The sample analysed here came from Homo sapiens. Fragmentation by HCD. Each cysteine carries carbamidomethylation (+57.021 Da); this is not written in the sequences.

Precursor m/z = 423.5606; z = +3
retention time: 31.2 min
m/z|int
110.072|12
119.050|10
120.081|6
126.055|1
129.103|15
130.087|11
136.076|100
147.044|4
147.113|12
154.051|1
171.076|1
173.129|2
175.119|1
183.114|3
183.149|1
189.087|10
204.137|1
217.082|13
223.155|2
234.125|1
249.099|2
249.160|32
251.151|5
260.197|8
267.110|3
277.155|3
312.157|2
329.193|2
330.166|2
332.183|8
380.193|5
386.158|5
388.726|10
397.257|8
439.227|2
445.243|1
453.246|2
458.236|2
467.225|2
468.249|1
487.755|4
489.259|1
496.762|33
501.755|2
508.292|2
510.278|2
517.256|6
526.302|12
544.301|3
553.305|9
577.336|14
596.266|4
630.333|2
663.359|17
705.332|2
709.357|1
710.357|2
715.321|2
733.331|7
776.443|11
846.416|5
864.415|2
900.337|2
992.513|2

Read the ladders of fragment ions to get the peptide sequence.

The 3+ precursor ion, m/z 423.5606, has neutral mass 1267.660 Da.

y ions in order from the C-terminus, measured from water plus a proton (19.018):
y1 147.113: +128.095 = K
y2 260.197: +113.084 = L/I
y3 397.257: +137.060 = H
y4 526.302: +129.045 = E
y5 663.359: +137.057 = H
y6 776.443: +113.084 = L/I
y8 992.513: +216.070 = a gap, perhaps D + T, or E + S
What is left from the last y ion to MH+: 276.15 = a gap, perhaps L/I + Y

So far the sequence reads <gap 276.15><gap 216.070>LHEHLK, with masses in place of the unread parts. I and L are not distinguished.

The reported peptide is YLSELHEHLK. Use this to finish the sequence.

Gap 276.15 -> YL (276.147)
Gap 216.070 -> SE (216.075)
Whole peptide: calculated 1267.656 Da, measured 1267.660.

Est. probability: 0.99
Peaks accounted for: 110.072 = H immonium; 129.103 = y1-H2O; 130.087 = y1-NH3; 136.076 = Y immonium; 147.113 = y1; 189.087 = internal-SE-CO; 217.082 = internal-SE; 223.155 = internal-LH-CO; 249.099 = internal-HE-H2O; 249.160 = a2; 251.151 = internal-LH; 260.197 = y2; 267.110 = internal-HE; 277.155 = b2; 312.157 = internal-LSE-H2O; 330.166 = internal-LSE; 332.183 = y5++; 380.193 = internal-ELH; 388.726 = y6++; 397.257 = y3; 453.246 = y7++; 467.225 = internal-SELH; 487.755 = y8-H2O++; 496.762 = y8++; 508.292 = y4-H2O; 517.256 = internal-LHEH; 526.302 = y4; 544.301 = y9-H2O++; 553.305 = y9++; 663.359 = y5; 776.443 = y6; 992.513 = y8